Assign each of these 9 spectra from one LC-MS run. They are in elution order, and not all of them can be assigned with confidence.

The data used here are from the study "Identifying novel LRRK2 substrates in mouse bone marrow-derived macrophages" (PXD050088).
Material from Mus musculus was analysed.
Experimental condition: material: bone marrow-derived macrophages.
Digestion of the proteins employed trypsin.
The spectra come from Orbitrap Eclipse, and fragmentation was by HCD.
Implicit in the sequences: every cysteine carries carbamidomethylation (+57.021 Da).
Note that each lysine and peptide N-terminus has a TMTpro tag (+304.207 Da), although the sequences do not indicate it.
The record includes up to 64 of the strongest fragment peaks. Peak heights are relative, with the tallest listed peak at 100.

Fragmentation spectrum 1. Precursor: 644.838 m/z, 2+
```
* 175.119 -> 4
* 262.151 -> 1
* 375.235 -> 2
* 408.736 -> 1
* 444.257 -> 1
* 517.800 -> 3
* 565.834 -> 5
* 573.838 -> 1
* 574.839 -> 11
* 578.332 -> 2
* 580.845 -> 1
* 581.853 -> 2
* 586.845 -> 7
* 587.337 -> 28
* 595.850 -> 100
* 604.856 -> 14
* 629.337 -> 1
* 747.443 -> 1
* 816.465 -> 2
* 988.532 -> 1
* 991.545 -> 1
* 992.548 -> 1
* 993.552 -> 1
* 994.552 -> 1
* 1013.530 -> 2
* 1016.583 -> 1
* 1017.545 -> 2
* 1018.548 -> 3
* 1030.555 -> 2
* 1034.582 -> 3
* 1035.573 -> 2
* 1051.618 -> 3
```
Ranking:
1) TRANS(+79.97)ISR: 0.99
PTMs: phosphorylation on S5
Theoretical neutral mass: 1287.6621 Da
Matched intensity: 54%
Annotation: 595.850 parent-H3PO4^2+; 175.119 y1; 816.465 b5-H3PO4; 375.235 y3; 262.151 y2; 629.337 y6-H3PO4; 1016.583 b7-H3PO4; 444.257 y4-H3PO4; 408.736 b5-H3PO4^2+; 747.443 b4

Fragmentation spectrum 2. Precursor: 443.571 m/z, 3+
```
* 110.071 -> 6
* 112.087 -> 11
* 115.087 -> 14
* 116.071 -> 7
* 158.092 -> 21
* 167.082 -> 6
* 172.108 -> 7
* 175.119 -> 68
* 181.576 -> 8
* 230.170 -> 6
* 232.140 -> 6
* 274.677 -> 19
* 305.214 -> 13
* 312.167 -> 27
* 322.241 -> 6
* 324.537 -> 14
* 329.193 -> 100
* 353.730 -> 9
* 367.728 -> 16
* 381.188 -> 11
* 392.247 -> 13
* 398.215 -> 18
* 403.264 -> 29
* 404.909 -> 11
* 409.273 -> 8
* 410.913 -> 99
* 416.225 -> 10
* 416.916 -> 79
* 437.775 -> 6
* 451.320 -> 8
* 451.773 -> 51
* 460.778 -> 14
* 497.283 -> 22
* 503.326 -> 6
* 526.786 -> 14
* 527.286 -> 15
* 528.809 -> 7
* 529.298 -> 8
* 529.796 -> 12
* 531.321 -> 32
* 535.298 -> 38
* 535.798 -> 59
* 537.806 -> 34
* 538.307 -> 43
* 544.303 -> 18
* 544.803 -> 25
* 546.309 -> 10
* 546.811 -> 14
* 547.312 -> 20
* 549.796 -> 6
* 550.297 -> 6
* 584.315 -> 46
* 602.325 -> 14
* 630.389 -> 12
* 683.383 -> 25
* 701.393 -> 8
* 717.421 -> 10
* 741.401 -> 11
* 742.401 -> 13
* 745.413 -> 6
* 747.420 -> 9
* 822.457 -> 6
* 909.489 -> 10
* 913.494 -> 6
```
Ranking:
1) SRVSVS(+79.97)PGR: 0.99
PTMs: phosphorylation on S6
Theoretical neutral mass: 1327.6934 Da
Matched intensity: 48%
Annotation: 329.193 y3; 410.913 parent-H3PO4^3+; 175.119 y1; 451.773 b6-H3PO4^2+; 584.315 y6-H3PO4; 531.321 b2-NH3; 312.167 y3-NH3; 683.383 y7-H3PO4; 497.283 y5-H3PO4; 158.092 y1-NH3; 274.677 b2^2+; 398.215 y4-H3PO4; 367.728 b4^2+; 305.214 tag ion; 392.247 b1; 630.389 b3-NH3; 112.087 Imm-R-NH3; 717.421 b4-NH3; 528.809 b8-H3PO4^2+; 232.140 y2

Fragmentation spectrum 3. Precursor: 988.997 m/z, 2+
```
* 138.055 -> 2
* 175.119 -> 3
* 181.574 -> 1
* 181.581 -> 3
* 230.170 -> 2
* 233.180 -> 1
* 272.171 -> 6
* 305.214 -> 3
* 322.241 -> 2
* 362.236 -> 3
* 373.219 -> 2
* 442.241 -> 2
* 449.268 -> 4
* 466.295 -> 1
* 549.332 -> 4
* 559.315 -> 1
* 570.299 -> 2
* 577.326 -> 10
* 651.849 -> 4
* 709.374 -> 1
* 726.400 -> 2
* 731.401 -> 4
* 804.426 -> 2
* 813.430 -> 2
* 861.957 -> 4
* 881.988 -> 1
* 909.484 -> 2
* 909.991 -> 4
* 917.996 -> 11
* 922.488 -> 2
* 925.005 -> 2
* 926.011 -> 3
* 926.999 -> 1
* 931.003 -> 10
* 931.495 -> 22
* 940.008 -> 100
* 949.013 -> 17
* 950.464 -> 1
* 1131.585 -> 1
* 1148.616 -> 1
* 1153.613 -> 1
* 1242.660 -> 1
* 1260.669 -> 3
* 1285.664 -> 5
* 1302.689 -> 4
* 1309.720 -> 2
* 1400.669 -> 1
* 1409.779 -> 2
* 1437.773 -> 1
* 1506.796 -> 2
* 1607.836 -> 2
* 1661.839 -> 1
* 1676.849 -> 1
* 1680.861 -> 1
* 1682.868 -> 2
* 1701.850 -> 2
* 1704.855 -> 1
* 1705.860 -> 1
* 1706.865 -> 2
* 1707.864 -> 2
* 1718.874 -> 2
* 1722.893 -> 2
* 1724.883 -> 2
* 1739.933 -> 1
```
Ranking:
1) GSQPGPPVERQS(+79.97)TPR: 0.90
2) GSQPGPPVERQST(+79.97)PR: 0.05
Positional isomers that this scan does not fully resolve.
PTMs: phosphorylation on S12
Theoretical neutral mass: 1975.9801 Da
Matched intensity: 57%
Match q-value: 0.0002
Annotation under the best match: 940.008 parent-H3PO4^2+; 577.326 b3; 272.171 y2; 651.849 y12-H3PO4^2+; 1302.689 y12-H3PO4; 549.332 a3; 449.268 b2; 731.401 b5; 175.119 y1; 305.214 tag ion; 362.236 b1; 570.299 y5-H3PO4; 373.219 y3; 726.400 y6-H3PO4; 1506.796 b12-H3PO4; 442.241 y4-H3PO4; 804.426 b13-H3PO4^2+; 1409.779 a11; 1607.836 b13-H3PO4; 1309.720 b10; 1437.773 b11; 1400.669 y12; 1153.613 b9; 559.315 b3-H2O; 1148.616 y10-H3PO4

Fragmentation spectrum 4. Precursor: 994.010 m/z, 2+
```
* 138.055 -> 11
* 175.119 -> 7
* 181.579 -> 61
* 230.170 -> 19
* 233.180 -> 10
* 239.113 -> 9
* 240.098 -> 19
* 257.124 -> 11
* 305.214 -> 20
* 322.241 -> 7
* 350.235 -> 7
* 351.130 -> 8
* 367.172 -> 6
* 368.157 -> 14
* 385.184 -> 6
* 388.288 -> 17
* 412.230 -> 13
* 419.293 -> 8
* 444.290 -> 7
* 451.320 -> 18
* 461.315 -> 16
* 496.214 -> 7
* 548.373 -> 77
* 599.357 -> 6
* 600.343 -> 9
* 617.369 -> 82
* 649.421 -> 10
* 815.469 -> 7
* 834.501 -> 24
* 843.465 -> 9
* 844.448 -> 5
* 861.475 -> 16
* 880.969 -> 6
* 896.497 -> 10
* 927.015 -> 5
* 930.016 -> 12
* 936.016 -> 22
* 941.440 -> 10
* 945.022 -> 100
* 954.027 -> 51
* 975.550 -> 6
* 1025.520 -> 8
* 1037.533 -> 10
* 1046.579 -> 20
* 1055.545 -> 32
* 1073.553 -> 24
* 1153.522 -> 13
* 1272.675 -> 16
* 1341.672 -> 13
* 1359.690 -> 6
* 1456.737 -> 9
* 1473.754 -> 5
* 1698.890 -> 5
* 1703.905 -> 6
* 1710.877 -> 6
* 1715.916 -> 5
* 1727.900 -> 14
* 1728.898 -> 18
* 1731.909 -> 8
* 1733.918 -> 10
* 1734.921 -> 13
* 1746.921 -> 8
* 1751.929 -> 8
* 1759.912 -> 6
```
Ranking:
1) RSS(+79.97)PEPDGGATPK: 0.90
2) RS(+79.97)SPEPDGGATPK: 0.05
Positional isomers that this scan does not fully resolve.
PTMs: phosphorylation on S3
Theoretical neutral mass: 1986.0069 Da
Matched intensity: 45%
Annotation under the best match: 945.022 parent-H3PO4^2+; 617.369 b3-H3PO4; 548.373 y2; 1055.545 b7-H3PO4; 834.501 y6; 305.214 tag ion; 1046.579 y8; 451.320 y1; 1272.675 y10; 461.315 b1; 1341.672 b11-H3PO4; 1153.522 b7; 649.421 y3; 941.440 b5; 843.465 b5-H3PO4

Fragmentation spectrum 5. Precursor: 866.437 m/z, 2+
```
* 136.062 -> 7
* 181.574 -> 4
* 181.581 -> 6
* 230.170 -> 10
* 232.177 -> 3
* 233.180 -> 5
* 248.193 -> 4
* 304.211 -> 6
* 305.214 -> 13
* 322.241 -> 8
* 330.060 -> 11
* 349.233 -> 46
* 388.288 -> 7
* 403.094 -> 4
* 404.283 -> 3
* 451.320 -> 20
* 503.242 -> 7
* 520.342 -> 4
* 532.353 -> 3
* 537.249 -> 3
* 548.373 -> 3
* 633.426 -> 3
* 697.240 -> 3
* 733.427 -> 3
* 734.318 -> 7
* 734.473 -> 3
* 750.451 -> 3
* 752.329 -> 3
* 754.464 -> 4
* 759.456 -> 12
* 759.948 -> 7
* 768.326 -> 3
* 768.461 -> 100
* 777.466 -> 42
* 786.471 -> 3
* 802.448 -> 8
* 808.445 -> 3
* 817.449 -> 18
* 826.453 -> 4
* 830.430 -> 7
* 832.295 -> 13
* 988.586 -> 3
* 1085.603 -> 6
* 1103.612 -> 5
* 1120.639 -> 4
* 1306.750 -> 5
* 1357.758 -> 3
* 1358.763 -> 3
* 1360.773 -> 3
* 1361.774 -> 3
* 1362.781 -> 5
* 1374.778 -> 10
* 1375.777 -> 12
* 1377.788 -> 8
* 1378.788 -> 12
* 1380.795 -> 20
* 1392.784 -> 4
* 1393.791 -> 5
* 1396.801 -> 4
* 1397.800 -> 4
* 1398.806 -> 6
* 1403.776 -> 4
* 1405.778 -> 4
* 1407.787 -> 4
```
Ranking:
1) ARSNS(+79.97)TLS(+79.97)K: 0.85
PTMs: phosphorylation on S5 and phosphorylation on S8
Theoretical neutral mass: 1730.8615 Da
Matched intensity: 13%
Annotation: 451.320 y1; 817.449 parent-H3PO4^2+; 305.214 tag ion; 802.448 b5-H3PO4; 520.342 y2-H3PO4; 734.473 y4-H3PO4; 733.427 b4; 633.426 y3-H3PO4; 532.353 b2

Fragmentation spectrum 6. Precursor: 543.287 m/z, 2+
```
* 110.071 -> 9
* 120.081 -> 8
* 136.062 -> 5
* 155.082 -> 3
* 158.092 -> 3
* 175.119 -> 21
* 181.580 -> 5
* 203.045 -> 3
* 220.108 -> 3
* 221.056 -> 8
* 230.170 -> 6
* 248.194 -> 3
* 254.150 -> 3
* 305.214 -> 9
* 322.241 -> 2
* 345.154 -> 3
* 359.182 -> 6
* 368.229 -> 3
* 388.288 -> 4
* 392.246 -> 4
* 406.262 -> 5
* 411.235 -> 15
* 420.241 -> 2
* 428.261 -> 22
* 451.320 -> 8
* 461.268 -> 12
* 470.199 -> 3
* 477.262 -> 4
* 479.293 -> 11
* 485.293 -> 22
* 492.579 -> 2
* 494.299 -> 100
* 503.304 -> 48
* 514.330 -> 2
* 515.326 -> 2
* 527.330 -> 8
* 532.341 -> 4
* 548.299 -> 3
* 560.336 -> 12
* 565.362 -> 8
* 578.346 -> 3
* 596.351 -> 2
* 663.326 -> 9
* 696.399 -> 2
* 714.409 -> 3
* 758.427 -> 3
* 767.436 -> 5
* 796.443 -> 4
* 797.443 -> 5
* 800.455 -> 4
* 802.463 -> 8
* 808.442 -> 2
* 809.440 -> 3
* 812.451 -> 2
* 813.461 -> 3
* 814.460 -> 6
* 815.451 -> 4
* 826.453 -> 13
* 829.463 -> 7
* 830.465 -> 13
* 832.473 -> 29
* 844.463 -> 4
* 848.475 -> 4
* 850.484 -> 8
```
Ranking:
1) SS(+79.97)VPGVR: 0.95
PTMs: phosphorylation on S2
Theoretical neutral mass: 1084.5603 Da
Matched intensity: 39%
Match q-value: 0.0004
Annotation: 494.299 parent-H3PO4^2+; 428.261 y4; 175.119 y1; 411.235 y4-NH3; 461.268 b2-H3PO4; 560.336 b3-H3PO4; 305.214 tag ion; 527.330 y5; 392.246 b1; 158.092 y1-NH3; 714.409 b5-H3PO4; 254.150 int(VPG); 596.351 y6-H3PO4

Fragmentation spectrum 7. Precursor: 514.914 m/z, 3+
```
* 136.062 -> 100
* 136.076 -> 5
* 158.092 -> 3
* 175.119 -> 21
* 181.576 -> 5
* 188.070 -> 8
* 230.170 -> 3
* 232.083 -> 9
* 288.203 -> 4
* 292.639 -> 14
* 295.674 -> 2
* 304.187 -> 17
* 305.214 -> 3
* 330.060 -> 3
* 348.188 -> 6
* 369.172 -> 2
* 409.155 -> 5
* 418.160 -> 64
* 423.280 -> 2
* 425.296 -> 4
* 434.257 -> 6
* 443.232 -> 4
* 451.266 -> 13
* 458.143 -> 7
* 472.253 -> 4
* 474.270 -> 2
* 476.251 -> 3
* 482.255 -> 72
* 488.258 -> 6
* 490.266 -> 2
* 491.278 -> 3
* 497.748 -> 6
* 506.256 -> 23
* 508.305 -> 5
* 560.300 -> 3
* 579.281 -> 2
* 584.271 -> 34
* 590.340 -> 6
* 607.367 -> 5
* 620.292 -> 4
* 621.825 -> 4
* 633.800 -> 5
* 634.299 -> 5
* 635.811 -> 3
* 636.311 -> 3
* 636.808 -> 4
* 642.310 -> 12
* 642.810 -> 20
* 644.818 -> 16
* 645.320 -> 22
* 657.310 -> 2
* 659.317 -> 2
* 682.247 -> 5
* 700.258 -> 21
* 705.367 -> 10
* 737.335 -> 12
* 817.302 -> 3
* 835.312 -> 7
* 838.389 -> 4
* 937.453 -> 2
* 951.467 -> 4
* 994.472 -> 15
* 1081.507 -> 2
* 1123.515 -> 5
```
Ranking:
1) EGS(+79.97)YDRYLR: 0.99
PTMs: phosphorylation on S3
Theoretical neutral mass: 1541.7200 Da
Matched intensity: 31%
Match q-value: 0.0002
Annotation: 482.255 parent-H3PO4^3+; 506.256 y8-H3PO4^2+; 175.119 y1; 304.187 y4^2+; 451.266 y3; 705.367 y5-NH3; 497.748 b6-H3PO4^2+; 434.257 b1; 590.340 y4-NH3; 136.076 Imm-Y; 607.367 y4; 443.232 y6^2+; 838.389 b5-H3PO4; 288.203 y2; 560.300 b3-H3PO4; 158.092 y1-NH3; 305.214 tag ion; 491.278 b2; 579.281 b7-H3PO4^2+; 295.674 y4-NH3^2+

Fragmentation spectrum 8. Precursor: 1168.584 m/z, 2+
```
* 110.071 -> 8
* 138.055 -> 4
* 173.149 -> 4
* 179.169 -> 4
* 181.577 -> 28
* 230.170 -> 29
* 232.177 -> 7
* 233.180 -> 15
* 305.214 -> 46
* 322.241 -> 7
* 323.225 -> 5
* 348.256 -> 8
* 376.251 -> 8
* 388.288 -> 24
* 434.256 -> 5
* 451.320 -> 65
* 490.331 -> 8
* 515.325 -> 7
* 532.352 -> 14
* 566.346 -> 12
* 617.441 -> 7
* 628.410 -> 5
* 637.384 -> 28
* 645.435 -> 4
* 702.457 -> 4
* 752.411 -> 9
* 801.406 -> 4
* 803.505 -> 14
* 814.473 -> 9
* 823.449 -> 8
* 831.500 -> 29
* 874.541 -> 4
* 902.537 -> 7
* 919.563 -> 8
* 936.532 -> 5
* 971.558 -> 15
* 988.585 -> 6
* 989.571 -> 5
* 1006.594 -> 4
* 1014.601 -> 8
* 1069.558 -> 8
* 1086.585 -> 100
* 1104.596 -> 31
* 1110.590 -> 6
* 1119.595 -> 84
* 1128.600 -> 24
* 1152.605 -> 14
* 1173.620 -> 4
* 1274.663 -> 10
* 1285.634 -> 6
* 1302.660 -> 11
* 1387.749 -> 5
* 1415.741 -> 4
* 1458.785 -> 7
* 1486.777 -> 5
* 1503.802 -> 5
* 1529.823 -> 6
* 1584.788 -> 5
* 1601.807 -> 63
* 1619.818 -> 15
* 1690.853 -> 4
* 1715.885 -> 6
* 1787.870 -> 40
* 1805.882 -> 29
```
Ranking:
1) ARLGEASDS(+79.97)ELADADK: 0.70
2) ARLGEAS(+79.97)DSELADADK: 0.30
Positional isomers that this scan does not fully resolve.
Annotation under the best match: 1086.585 b8-H2O; 1119.595 parent-H3PO4^2+; 451.320 y1; 1601.807 b13-H3PO4; 305.214 tag ion; 1787.870 b15-H3PO4; 1104.596 b8; 831.500 b5; 637.384 y3; 971.558 b7-H2O; 532.352 b2; 803.505 a5; 566.346 y2; 1302.660 b10-H3PO4; 752.411 y4; 814.473 b5-NH3; 376.251 b1; 348.256 a1; 823.449 y5; 617.441 a3; 515.325 b2-NH3; 902.537 b6; 1486.777 b12-H3PO4; 936.532 y6; 628.410 b3-NH3; 989.571 b7; 1173.620 b9-H3PO4; 874.541 a6; 645.435 b3; 801.406 b13-H3PO4^2+; 1415.741 b11-H3PO4; 702.457 b4

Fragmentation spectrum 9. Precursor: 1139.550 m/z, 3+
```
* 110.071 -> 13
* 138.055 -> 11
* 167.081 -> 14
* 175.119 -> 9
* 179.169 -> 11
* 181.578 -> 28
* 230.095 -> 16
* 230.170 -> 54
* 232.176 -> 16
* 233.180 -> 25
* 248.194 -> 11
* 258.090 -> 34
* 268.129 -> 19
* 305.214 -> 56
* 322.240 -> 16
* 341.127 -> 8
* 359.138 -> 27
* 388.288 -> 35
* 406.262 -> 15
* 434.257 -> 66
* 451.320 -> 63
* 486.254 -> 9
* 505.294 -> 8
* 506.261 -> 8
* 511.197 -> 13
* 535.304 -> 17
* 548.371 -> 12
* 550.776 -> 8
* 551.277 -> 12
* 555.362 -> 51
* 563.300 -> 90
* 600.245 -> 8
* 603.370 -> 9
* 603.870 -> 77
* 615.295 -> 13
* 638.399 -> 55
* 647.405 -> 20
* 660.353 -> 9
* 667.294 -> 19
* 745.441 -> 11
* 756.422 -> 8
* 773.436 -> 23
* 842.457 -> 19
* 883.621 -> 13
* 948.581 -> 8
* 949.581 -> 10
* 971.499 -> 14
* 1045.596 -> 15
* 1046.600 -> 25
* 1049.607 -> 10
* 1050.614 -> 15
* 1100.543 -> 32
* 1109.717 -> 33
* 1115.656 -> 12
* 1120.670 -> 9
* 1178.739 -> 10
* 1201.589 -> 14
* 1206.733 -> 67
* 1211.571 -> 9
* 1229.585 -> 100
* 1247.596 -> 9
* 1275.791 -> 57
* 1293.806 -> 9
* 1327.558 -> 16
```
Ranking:
1) EEPLS(+79.97)EEEPCTSTAVPS(+79.97)PEKK: 0.95
PTMs: phosphorylation on S5 and phosphorylation on S17
Theoretical neutral mass: 3415.6329 Da
Matched intensity: 55%
Annotation: 1229.585 b8-H3PO4; 563.300 b2; 434.257 b1; 451.320 y1; 1275.791 y6-H3PO4; 305.214 tag ion; 638.399 y6-H3PO4^2+; 555.362 y4^2+; 258.090 int(PC); 1109.717 y4; 1100.543 b7-H3PO4; 359.138 int(PCT); 773.436 b4; 842.457 b5-H3PO4; 535.304 a2; 230.095 int(PC-CO); 1327.558 b8; 406.262 a1; 971.499 b6-H3PO4; 883.621 y2; 745.441 a4; 1178.739 y5-H3PO4; 660.353 b3; 341.127 int(PCT-H2O)